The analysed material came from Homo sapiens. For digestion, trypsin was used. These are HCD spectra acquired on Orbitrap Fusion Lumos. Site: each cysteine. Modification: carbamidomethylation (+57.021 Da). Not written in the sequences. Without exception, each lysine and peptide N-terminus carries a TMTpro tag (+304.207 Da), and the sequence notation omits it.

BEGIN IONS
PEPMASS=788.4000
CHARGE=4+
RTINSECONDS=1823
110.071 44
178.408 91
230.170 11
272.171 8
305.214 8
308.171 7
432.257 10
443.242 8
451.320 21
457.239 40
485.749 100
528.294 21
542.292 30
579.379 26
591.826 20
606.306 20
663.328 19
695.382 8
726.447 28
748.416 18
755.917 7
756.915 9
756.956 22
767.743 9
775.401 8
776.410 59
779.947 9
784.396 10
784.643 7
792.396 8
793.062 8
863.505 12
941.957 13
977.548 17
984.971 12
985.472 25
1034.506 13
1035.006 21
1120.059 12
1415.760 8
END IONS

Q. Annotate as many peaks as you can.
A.
  451.320 y1+ +K
  579.379 y2+ +Q
  726.447 y3+ +F
  863.505 y4+ +H
  432.257 y4++
  977.548 y5+ +N
  695.382 y9++
  775.401 y10++ +C
  984.971 y14++
  1034.506 y15++ +V
  792.396 y18+++ +HGI
  606.306 b3+ +GED
  663.328 b4+ +G
  776.410 b5+ +L
  457.239 b6++ +H
  485.749 b7++ +G
  542.292 b8++ +I
  591.826 b9++ +V
  748.416 a5+
  308.171 int. GLH
  110.071 imm H
  305.214 tag ion
  985.472 y14++ isotope
  1035.006 y15++ isotope

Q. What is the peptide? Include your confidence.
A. GEDGLHGIVSCTACGQQVNHFQK - confident, 99%

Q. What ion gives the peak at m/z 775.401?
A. Ion: y10++. m/z: 775.401. Corresponds to the last 10 residues (CGQQVNHFQK), charge 2+.

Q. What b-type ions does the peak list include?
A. b3, b4, b5, b6, b7, b8 and b9.

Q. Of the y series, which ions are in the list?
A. y1, y2, y3, y4, y5, y9, y10, y14, y15 and y18.

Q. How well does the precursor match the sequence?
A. m/z (calc) = 788.3981; error = +2.4 ppm.